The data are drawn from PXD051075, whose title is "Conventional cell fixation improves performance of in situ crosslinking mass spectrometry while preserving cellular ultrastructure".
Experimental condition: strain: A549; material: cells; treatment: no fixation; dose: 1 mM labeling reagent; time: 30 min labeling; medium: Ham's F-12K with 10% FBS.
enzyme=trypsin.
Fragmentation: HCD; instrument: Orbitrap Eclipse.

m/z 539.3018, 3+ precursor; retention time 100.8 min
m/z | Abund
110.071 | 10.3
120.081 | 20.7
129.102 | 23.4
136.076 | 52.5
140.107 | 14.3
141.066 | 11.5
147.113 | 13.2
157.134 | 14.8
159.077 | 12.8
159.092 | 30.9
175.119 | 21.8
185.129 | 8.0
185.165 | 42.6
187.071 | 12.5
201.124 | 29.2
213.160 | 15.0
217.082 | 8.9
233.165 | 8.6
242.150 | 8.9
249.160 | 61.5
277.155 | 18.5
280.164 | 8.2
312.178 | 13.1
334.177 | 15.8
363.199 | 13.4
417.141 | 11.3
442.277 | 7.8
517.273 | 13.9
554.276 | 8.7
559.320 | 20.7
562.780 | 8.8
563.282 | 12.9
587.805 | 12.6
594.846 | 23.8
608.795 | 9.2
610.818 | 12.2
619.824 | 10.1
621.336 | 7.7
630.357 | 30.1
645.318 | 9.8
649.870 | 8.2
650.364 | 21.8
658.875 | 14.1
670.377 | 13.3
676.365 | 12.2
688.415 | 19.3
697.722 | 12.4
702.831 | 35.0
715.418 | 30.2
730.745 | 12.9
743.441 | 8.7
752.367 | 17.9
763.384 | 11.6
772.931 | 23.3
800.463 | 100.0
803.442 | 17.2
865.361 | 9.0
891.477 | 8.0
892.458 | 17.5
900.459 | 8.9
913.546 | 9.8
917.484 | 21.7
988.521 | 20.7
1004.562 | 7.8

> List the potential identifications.
* ADLQK(+56.03)LKDELASTK	90%

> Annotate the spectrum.
129.102 y1-H2O, 147.113 y1, 159.077 a2, 187.071 b2, 594.846 y10^2, 649.870 y11-H2O^2, 650.364 y11-NH3^2, 658.875 y11^2, 676.365 b12-NH3^2, 715.418 y12^2, 763.384 y7, 772.931 y13^2, 891.477 y8, 1004.562 y9

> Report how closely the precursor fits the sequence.
Referenced to the computed m/z of 539.3016, the error is +0.4 ppm.

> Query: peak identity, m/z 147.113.
m/z 147.113 is due to y1, that is, the last residue (K), charge 1+.